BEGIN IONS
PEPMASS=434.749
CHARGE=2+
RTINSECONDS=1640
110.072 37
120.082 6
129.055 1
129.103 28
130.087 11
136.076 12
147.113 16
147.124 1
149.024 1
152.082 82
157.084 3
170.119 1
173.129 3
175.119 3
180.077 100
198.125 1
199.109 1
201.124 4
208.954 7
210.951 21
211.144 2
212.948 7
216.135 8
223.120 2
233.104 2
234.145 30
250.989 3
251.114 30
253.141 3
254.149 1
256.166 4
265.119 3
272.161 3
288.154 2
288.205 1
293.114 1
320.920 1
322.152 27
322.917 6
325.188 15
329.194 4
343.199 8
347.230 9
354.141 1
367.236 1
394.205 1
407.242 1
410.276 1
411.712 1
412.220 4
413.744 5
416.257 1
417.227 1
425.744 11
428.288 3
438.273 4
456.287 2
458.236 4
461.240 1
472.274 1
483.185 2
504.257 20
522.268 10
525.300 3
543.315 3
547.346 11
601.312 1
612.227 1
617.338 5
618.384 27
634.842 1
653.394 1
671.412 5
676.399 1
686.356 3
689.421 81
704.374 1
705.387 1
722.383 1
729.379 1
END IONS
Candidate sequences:
1. [+42.0106]-HAALSLSK [confident]
Mods: acetylation on the N-terminus | Elemental formula: C38H65N11O12 | Intensity explained: 79% | Bonds covered: 6 of 7 | Protein match: Integrin-linked kinase-associated serine/threonine phosphatase 2C (ILKAP, Q9H0C8) | Position in protein: 251-258 | Species: Homo sapiens | Observed mass: 867.483 Da | Order taken from the database: L4-S5
Marked peaks: 147.113 y1, 234.145 y2, 347.230 y3, 547.346 y5, 618.384 y6, 689.421 y7, 180.077 b1, 251.114 b2, 322.152 b3, 522.268 b5, 722.383 b7, 129.103 y1-H2O, 130.087 y1-NH3, 216.135 y2-H2O, 671.412 y7-H2O, 233.104 b2-H2O, 417.227 b4-H2O, 504.257 b5-H2O, 617.338 b6-H2O, 704.374 b7-H2O, 152.082 a1, 223.120 a2, 425.744 prec-H2O^2, 173.129 int. LS-CO, 201.124 int. LS, 254.149 int. ALS-H2O, 256.166 int. AAL, 272.161 int. ALS, 288.154 int. SLS, 343.199 int. AALS, 110.072 imm H

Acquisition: The sample under study is from Homo sapiens. Digestion: trypsin. Fragmented by HCD.